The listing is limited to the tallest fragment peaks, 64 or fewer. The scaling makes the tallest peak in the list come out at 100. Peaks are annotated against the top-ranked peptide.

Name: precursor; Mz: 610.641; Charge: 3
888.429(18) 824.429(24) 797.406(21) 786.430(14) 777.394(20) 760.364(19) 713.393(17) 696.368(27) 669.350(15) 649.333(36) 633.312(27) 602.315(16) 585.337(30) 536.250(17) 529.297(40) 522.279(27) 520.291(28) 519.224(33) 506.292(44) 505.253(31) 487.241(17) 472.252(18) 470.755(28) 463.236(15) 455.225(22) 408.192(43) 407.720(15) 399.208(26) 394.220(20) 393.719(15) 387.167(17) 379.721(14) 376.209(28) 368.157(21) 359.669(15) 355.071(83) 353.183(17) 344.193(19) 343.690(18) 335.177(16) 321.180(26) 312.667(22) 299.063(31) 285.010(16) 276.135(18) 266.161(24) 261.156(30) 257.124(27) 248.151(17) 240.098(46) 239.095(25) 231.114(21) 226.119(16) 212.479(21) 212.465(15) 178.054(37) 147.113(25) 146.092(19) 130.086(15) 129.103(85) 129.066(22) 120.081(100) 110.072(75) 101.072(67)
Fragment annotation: y1 at 147.113, y2 at 261.156, y3 at 408.192, y4 at 536.250, y5 at 649.333, y6 at 777.394, b2 at 266.161, b3 at 394.220, b4 at 522.279, b5 at 669.350, b5++ at 335.177, b6 at 797.406, b6++ at 399.208, b7++ at 463.236, y1-H2O at 129.103, y1-NH3 at 130.086, y3-CH4SO at 344.193, y4-CH4SO at 472.252, y4-NH3 at 519.224, y5-CH4SO at 585.337, y6-CH4SO at 713.393, y6-NH3 at 760.364, y7-NH3 at 888.429, b2-H2O at 248.151, b3-H2O at 376.209, b4-NH3 at 505.253, Imm-Q at 101.072, Imm-H at 110.072, Imm-F at 120.081
Top candidate: HKQQFQQQQLQM(ox)NK
Reliability: 99%
Theoretical neutral mass: 1828.9003 Da; Matched intensity: 51%; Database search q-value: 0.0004; Organism: Homo sapiens; Neutral mass: 1828.901 Da; Residues whose order the peaks leave open: H1-K2

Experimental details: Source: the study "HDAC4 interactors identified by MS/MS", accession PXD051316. In terms of species, the sample is from Homo sapiens. Conditions of this sample: strain: SK-LMS-1; material: cell lysate; genotype: HDAC4-GFP expression; treatment: HDAC4-GFP pull-down (GFP-Trap beads); extract: immunoprecipitate, in-gel trypsin digest; method: nano LC-MS/MS, Top20 data-dependent acquisition. The enzyme used for digestion was trypsin. Fragmentation method: HCD.